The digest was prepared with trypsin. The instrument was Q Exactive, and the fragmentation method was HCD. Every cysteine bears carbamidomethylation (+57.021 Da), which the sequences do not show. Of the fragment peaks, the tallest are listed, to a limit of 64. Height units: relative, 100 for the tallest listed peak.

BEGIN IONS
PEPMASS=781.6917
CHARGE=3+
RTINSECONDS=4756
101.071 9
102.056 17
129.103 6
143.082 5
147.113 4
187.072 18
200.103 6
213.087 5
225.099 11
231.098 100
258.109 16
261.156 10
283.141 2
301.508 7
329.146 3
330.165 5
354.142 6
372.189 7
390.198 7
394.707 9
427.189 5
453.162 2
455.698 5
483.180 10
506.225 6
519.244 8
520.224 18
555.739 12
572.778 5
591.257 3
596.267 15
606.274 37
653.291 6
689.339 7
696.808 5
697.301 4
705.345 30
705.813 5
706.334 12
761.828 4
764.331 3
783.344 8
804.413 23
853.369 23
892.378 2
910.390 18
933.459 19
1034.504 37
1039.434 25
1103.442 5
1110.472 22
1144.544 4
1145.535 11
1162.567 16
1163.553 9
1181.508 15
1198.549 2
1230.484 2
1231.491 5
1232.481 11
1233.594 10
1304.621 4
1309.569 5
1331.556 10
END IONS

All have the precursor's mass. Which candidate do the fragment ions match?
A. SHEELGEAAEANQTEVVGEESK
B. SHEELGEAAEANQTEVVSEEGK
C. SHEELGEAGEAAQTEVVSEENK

Pick C, SHEELGEAGEAAQTEVVSEENK. Counting the matched b and y ions gives 8 for A, 8 for B and 29 for C.

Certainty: high, 99%
Annotation:
147.113 → y1 +K
261.156 → y2 +N
390.198 → y3 +E
519.244 → y4 +E
606.274 → y5 +S
705.345 → y6 +V
804.413 → y7 +V
933.459 → y8 +E
1034.504 → y9 +T
1162.567 → y10 +Q
1233.594 → y11 +A
1304.621 → y12 +A
225.099 → b2 +SH
354.142 → b3 +E
483.180 → b4 +E
596.267 → b5 +L
653.291 → b6 +G
853.369 → b8 +EA
427.189 → b8++
910.390 → b9 +G
455.698 → b9++
1039.434 → b10 +E
520.224 → b10++
1110.472 → b11 +A
555.739 → b11++
1181.508 → b12 +A
591.257 → b12++
1309.569 → b13 +Q
705.813 → b14++ +T
129.103 → y1-H2O
372.189 → y3-H2O
1144.544 → y10-H2O
1145.535 → y10-NH3
572.778 → y10-H2O++
764.331 → b7-H2O
892.378 → b9-H2O
696.808 → b14-H2O++
697.301 → b14-NH3++
761.828 → b15-NH3++
143.082 → internal-AA
187.072 → internal-GE
200.103 → internal-AQ
213.087 → internal-TE-H2O
231.098 → internal-TE
258.109 → internal-GEA
329.146 → internal-AGEA
330.165 → internal-TEV
101.071 → imm. Q
102.056 → imm. E